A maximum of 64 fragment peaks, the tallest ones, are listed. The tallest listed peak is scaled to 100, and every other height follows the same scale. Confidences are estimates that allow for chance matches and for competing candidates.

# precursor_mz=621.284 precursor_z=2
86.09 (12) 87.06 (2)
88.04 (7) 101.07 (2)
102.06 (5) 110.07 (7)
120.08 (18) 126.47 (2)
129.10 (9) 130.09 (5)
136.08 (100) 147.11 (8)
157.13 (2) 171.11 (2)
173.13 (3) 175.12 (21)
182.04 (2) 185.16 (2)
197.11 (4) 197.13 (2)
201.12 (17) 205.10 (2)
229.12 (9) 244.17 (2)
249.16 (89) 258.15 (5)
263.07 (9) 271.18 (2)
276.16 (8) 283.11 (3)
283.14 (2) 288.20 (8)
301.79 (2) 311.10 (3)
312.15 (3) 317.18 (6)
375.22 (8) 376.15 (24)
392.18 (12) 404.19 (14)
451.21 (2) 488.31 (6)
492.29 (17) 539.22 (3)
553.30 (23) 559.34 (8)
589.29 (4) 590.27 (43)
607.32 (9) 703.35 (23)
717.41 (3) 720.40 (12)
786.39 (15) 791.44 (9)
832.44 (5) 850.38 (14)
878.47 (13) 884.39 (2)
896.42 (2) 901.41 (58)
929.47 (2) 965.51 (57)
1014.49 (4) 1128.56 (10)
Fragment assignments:
Imm-N	87.06
Imm-D	88.04
Imm-Y	136.08
y1	175.12
a2	249.16
DM[Oxidation] internal	263.07
b3	392.18
y3	404.19
b4	539.22
precursor-CH4SO 2+	589.29
y4	590.27
y5	703.35
y6-CH4SO	786.39
y6	850.38
y7-CH4SO	901.41
Rank 1: YLDM[Oxidation]LWNDR (prob. 99%)
PTMs: oxidation on M4 | Elemental formula: C55H80N14O17S | Theoretical neutral mass: 1240.5547 Da | Explained intensity: 53% | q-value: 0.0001 | Protein match: lysine--tRNA ligase (SMACR_01083, A0A8S8ZWU0) | Residues: 249-257
Probable co-eluting peptide: DIM[Oxidation]YFNDDDGTALVEK (3+), giving y1 147.11, b2 229.12, y2 276.16, y3 375.22, b3 376.15, y4 488.31, y5 559.34, y7 717.41, y8 832.44

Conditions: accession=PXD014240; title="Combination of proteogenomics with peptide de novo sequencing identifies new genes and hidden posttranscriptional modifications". The sample originates from Sordaria macrospora. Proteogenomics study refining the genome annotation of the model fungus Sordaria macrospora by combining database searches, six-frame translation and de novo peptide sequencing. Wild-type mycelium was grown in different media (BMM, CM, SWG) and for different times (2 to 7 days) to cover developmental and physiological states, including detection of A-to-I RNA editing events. The sample: strain: R19027 (wild type); genotype: wild type; genome: PRJNA391581; material: mycelium; time: 7 days; medium: BMM liquid medium; method: trypsin digestion, pH 8. Digest: trypsin.